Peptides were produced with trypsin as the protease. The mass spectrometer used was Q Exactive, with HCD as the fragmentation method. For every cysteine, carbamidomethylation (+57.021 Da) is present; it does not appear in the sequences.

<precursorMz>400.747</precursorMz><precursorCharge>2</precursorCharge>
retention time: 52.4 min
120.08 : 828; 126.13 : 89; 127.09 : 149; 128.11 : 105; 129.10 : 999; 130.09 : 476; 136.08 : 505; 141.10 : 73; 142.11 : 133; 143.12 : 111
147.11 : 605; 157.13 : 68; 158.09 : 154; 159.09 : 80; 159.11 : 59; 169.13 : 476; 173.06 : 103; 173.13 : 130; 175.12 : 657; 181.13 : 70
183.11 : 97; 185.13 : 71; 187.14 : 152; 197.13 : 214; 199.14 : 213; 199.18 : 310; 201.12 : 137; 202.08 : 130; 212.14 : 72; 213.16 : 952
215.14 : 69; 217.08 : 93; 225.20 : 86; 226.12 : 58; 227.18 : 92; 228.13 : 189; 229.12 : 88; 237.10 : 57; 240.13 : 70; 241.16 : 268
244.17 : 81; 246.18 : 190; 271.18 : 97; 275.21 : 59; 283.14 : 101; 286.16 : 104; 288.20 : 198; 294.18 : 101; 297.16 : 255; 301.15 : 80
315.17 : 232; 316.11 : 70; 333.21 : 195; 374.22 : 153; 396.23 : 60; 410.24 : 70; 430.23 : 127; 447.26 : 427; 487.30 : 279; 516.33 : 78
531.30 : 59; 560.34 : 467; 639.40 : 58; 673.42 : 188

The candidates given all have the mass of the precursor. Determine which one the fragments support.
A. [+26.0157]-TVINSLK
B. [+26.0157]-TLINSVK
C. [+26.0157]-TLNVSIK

Option B. How many b and y ions match? 2 for A, 7 for B and 4 for C.

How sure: 85%
Annotated peaks: 129.10 (y1-18), 130.09 (y1-17), 147.11 (y1), 213.16 (a2), 241.16 (b2), 246.18 (y2), 297.16 (INS-18 internal), 301.15 (NSV internal), 315.17 (INS internal), 333.21 (y3), 430.23 (y4-17), 447.26 (y4), 560.34 (y5), 673.42 (y6)